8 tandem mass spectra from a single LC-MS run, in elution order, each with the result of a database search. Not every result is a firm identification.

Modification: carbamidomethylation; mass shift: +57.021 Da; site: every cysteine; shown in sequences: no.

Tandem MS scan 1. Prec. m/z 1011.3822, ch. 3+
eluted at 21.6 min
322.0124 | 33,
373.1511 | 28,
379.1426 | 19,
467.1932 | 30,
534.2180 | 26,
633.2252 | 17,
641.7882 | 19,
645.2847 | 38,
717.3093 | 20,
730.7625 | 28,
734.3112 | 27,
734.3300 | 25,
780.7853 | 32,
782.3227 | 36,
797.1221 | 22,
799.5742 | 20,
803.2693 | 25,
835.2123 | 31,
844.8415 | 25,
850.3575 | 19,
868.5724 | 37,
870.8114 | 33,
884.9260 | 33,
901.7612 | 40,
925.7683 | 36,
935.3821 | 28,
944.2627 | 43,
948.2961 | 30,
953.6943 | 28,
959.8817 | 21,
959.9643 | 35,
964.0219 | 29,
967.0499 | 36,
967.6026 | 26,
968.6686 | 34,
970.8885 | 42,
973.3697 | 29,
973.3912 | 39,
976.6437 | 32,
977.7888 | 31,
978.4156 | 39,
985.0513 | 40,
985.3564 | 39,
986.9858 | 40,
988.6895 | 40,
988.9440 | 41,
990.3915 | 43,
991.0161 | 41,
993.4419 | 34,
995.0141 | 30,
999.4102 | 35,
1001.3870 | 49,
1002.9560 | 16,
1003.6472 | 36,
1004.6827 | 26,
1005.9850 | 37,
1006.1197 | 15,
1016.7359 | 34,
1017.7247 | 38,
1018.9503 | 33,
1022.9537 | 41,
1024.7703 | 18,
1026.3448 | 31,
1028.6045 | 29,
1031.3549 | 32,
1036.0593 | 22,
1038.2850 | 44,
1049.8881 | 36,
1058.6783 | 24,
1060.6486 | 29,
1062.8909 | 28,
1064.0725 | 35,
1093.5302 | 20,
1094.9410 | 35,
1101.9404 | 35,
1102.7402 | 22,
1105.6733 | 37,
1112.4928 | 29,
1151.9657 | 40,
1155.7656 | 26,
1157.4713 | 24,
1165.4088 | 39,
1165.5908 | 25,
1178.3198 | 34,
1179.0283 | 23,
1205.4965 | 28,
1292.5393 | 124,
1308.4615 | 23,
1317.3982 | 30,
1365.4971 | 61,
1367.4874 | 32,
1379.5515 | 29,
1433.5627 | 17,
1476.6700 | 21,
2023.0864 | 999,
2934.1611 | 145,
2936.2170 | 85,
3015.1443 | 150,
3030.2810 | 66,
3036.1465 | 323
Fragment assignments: nothing assigned
Ranking: no peptide assigned

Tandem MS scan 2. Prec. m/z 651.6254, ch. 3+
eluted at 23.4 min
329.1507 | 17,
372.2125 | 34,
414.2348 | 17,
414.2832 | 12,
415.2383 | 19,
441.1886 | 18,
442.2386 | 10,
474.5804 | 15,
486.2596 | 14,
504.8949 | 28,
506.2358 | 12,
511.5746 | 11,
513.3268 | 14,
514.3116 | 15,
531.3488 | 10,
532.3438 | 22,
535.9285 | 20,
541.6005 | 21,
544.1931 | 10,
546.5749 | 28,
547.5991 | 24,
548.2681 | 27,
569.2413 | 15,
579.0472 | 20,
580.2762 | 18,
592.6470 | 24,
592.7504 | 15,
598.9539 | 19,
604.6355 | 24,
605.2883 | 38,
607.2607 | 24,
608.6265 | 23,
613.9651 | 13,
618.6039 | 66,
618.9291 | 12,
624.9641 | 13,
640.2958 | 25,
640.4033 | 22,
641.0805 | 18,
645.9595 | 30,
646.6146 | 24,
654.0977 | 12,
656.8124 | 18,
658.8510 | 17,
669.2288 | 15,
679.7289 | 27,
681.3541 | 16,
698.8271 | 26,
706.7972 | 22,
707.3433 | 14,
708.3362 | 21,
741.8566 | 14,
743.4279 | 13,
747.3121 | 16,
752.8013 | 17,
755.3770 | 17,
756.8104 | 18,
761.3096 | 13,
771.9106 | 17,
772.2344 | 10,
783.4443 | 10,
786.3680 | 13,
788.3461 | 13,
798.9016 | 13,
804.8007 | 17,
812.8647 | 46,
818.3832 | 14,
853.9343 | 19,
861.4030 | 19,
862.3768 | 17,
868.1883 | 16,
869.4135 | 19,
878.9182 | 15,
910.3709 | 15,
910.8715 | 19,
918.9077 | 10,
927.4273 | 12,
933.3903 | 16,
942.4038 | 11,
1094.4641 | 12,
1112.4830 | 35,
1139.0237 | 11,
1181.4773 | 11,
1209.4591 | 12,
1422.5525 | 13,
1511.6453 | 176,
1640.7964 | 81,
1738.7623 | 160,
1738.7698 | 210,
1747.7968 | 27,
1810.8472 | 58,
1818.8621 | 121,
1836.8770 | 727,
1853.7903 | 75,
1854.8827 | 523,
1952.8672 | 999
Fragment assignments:
329.1507 b3
372.2125 y6(2+)
506.2358 y8(2+)
513.3268 y4-H2O
514.3116 y4-NH3
618.6039 y14(3+)
645.9595 p-NH3(3+)
656.8124 y10-H3PO4(2+)
707.3433 y11-H3PO4(2+)
743.4279 y6
747.3121 y11-H2O(2+)
812.8647 y12(2+)
942.4038 b7
1112.4830 b9-H3PO4
1422.5525 b11
1511.6453 y11
1640.7964 y13-H3PO4
1738.7698 y13
1853.7903 y14
1952.8672 p
Ranking:
* VDNLTY(ph)RTS(ph)PDSLRR (prob. 0.75)
* VDNLTY(ph)RT(ph)SPDSLRR (prob. 0.20)

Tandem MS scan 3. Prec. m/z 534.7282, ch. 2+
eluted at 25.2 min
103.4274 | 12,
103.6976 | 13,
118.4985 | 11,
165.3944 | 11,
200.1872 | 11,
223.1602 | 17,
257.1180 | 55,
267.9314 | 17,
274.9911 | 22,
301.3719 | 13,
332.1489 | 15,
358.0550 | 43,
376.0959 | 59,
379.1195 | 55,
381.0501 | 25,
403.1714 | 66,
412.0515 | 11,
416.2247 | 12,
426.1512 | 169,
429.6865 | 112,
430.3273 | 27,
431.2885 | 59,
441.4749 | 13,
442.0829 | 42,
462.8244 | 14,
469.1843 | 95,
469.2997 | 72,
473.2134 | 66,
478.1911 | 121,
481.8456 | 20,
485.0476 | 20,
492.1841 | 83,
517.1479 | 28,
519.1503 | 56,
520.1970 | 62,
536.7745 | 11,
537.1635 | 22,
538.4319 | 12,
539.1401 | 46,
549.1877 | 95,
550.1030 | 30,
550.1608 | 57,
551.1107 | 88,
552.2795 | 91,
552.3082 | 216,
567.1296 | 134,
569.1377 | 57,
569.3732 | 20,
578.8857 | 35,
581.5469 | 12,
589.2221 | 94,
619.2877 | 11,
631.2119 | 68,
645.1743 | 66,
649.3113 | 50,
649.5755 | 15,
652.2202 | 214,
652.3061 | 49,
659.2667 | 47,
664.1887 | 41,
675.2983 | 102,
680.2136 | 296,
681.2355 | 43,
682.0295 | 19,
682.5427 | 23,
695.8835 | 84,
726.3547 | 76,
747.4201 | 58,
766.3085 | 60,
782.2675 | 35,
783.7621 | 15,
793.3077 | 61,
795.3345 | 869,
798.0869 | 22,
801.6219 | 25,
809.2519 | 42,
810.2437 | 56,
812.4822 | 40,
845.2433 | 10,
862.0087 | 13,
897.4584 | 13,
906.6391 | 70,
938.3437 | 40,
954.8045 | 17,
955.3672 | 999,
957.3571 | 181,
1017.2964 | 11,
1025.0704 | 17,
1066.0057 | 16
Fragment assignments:
469.1843 y6-H2O(2+)
478.1911 y6(2+)
517.1479 b3
552.3082 y4
567.1296 internal CY(ph)Y
652.2202 a4
680.2136 b4
793.3077 b5
795.3345 y5
938.3437 y6-NH3
955.3672 y6
Ranking:
* LCY(ph)YIEK (prob. 0.95)

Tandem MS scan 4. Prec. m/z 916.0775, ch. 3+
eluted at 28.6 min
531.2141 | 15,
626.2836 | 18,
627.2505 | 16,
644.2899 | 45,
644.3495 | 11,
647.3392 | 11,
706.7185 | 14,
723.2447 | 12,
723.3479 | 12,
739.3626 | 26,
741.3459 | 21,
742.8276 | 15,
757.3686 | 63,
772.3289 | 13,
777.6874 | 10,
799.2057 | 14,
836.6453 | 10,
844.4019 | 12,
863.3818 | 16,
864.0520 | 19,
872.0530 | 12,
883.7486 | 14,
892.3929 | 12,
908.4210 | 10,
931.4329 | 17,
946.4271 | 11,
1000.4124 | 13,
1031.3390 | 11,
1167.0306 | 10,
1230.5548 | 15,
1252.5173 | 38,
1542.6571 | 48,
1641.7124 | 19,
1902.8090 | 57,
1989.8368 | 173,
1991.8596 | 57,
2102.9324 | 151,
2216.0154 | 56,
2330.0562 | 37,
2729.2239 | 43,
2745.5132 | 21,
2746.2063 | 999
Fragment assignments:
531.2141 b5
626.2836 b6-H2O
627.2505 b6-NH3
644.2899 b6
647.3392 y6
739.3626 b7-H2O
757.3686 b7
844.4019 b8
863.3818 y24(3+)
892.3929 y25(3+)
931.4329 b9
946.4271 y19-H3PO4(2+)
1542.6571 y14
1641.7124 y15
1902.8090 y18
1989.8368 y19
2102.9324 y20
2216.0154 y21
2330.0562 y22
2746.2063 p
Ranking:
* ASEENLLSSSSVPSADRDSS(ph)PTTNSK (prob. 0.65)
* ASEENLLSSSSVPSADRDS(ph)SPTTNSK (prob. 0.15)
* ASEENLLSSSSVPS(ph)ADRDSSPTTNSK (prob. 0.05)

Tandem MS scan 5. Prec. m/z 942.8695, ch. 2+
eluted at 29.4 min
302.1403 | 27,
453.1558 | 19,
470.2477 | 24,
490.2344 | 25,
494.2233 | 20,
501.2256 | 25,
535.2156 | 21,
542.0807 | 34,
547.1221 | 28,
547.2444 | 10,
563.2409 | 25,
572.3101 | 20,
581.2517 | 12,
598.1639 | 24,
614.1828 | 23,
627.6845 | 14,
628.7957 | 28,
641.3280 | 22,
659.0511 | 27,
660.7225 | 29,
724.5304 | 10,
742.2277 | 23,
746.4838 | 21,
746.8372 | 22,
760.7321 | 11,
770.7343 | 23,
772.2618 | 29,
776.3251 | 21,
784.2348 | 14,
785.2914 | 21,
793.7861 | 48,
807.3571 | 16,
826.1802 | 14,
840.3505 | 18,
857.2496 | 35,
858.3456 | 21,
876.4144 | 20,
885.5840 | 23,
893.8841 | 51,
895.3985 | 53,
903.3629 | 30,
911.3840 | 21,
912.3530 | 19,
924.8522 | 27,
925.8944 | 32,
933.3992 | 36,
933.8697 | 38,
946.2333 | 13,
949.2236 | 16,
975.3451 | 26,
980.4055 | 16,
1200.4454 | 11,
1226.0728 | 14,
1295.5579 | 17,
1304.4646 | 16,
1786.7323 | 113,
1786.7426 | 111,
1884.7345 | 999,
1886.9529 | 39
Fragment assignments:
470.2477 y3
494.2233 b5
563.2409 b6-H2O
581.2517 b6
807.3571 b8
893.8841 p-H3PO4(2+)
911.3840 y6
933.8697 p-H2O(2+)
980.4055 y7-H3PO4
1304.4646 y9
Ranking:
* TGFSTSPES(ph)PY(ph)THWK (prob. 0.65)
* TGFSTSPES(ph)PYT(ph)HWK (prob. 0.20)

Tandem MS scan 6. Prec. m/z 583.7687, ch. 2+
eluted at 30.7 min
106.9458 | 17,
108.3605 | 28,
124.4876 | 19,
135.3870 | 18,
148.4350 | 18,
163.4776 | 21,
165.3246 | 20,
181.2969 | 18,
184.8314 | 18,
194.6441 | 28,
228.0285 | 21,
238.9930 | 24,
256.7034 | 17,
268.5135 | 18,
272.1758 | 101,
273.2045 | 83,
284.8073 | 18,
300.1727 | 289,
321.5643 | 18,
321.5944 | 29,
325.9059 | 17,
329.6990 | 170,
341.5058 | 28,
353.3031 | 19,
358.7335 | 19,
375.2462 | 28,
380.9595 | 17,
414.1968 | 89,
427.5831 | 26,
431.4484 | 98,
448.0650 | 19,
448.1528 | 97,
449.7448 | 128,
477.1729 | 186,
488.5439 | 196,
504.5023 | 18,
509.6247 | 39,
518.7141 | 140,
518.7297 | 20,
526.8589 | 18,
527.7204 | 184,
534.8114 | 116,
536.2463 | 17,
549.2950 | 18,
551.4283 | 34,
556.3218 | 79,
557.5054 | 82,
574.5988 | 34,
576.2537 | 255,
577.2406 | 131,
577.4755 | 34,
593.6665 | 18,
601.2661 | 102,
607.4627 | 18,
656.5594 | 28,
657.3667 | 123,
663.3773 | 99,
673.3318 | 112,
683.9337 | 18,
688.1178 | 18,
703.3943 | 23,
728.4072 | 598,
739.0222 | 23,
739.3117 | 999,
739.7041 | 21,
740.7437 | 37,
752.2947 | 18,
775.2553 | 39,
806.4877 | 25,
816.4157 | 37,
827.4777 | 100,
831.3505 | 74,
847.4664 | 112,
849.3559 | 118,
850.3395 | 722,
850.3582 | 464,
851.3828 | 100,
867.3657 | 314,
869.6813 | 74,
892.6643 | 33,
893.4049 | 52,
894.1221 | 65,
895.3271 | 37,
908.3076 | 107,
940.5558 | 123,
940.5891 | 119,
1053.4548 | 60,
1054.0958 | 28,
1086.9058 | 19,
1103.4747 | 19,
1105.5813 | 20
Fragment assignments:
272.1758 a2
300.1727 b2
477.1729 y3
518.7141 y7-NH3(2+)
576.2537 y4
673.3318 b5-NH3
739.3117 y5
849.3559 y6-H2O
850.3395 y6-NH3
867.3657 y6
1053.4548 y7
Ranking:
* IWQYVY(ph)SK (prob. 0.99)

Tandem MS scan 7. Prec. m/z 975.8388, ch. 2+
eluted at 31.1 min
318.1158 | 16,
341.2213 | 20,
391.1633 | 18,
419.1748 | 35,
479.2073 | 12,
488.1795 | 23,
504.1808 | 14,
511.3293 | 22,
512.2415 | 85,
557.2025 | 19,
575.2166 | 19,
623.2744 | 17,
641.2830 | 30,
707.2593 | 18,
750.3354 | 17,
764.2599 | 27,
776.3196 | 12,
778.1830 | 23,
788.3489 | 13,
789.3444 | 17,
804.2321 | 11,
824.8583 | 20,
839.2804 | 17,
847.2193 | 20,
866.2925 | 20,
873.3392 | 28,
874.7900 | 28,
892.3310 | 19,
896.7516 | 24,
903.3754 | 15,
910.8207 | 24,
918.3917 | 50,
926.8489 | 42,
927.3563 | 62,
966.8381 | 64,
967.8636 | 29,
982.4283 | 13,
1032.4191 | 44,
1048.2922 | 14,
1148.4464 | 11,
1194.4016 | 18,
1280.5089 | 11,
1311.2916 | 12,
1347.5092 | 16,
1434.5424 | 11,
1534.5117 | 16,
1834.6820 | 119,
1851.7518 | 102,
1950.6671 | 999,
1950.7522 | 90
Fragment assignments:
318.1158 b3
488.1795 b5-H2O
512.2415 y4
575.2166 b6-H3PO4
623.2744 y5-H2O
641.2830 y5
788.3489 y6
804.2321 b7
866.2925 y14-NH3(2+)
874.7900 y14(2+)
903.3754 y7
926.8489 p-H3PO4(2+)
927.3563 p-H3PO4(2+) M+1
966.8381 p-H2O(2+)
1032.4191 y8
1048.2922 b9
1347.5092 y11-H3PO4
1434.5424 y12-H3PO4
1950.6671 p
Ranking:
* MADTSS(ph)MDEDFESDYK (prob. 0.60)
* MADTS(ph)SMDEDFESDYK (prob. 0.35)
* MADT(ph)SSMDEDFESDYK (prob. 0.05)

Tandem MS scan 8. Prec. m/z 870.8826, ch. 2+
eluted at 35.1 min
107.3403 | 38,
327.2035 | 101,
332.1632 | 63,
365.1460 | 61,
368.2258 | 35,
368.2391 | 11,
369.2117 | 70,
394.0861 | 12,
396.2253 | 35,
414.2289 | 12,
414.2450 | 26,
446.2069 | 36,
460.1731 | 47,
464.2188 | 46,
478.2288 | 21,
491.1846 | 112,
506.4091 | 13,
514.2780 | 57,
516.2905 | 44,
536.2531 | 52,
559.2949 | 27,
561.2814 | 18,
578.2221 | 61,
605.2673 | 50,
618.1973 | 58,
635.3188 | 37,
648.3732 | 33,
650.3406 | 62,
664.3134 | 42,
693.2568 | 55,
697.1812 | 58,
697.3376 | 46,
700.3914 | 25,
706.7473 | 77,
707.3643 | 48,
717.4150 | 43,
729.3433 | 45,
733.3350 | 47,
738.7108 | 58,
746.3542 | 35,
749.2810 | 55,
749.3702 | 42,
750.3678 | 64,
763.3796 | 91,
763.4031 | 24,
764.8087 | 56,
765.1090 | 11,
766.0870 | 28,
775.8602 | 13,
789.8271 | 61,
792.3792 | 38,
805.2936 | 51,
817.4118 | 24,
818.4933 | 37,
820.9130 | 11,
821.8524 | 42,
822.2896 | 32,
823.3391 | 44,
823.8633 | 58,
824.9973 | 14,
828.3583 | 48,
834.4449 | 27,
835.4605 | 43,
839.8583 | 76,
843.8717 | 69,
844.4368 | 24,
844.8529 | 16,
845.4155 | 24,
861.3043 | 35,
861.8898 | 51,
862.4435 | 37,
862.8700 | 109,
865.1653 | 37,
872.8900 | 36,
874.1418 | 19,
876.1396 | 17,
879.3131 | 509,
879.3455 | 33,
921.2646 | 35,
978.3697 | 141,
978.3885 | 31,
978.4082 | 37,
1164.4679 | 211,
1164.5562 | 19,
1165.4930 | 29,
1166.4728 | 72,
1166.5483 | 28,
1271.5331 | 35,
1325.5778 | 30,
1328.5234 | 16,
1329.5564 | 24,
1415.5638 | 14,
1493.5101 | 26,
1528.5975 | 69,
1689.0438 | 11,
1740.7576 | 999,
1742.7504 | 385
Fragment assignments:
327.2035 b3
365.1460 internal NSY
396.2253 b4-H2O
414.2289 b4
478.2288 internal LNSY
491.1846 y3
536.2531 internal SYWV
559.2949 b5-H2O
578.2221 y4
693.2568 y5
746.3542 b6-NH3
763.3796 b6
764.8087 y12(2+)
822.2896 y6
834.4449 a7
844.4368 b7-H2O
845.4155 b7-NH3
861.3043 y7-H2O
861.8898 p-H2O(2+)
862.4435 b7
879.3131 y7
978.3885 y8
1164.4679 y9
1528.5975 y12
1740.7576 p
Ranking:
* VLNSYWVGEDSTY(ph)K (prob. 0.99)

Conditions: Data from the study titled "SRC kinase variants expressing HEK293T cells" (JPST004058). Species: Homo sapiens. The sample: strain: HEK293T; material: cell lysate; extract: TiO2 phosphopeptide enrichment. The proteins were cleaved with trypsin.